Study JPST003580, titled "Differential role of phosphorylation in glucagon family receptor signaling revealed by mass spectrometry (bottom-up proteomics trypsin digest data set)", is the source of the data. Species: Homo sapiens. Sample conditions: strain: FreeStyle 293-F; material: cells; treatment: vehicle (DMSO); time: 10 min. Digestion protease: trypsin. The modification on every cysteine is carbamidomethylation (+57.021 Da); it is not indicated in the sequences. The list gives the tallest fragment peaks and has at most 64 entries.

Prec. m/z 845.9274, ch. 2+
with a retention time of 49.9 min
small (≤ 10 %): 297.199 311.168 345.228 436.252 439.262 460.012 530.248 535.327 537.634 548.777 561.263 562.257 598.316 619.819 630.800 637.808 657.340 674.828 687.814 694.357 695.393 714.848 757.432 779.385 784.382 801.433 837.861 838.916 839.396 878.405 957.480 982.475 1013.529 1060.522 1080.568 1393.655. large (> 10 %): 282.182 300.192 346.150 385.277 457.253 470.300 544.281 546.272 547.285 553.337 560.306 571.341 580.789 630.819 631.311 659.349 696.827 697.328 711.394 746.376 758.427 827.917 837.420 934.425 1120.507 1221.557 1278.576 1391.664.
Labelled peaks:
282.182	b3-H2O+
300.192	b3+
457.253	y5+
470.300	b5+
544.281	y6+
553.337	b6-H2O+
571.341	b6+
631.311	y7+
687.814	y14-NH3++
757.432	b7+
837.420	precursor-NH3++
934.425	y10+
1060.522	b10+
1120.507	y11+
1221.557	y12+
1278.576	y13+
1391.664	y14+
Ranked matches:
1. VSLLGTWSDTSSGGPAR (confidence 99%)
Formula: C72H115N21O26
Calculated monoisotopic mass: 1689.8322 Da
Matched intensity: 48%
Backbone bonds with an ion: 8 of 16
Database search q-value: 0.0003
Organism: Homo sapiens
Cleavage: one end was not made by the enzyme
Order not fixed by the main ion series: V1-L3, S8-T10, G13-R17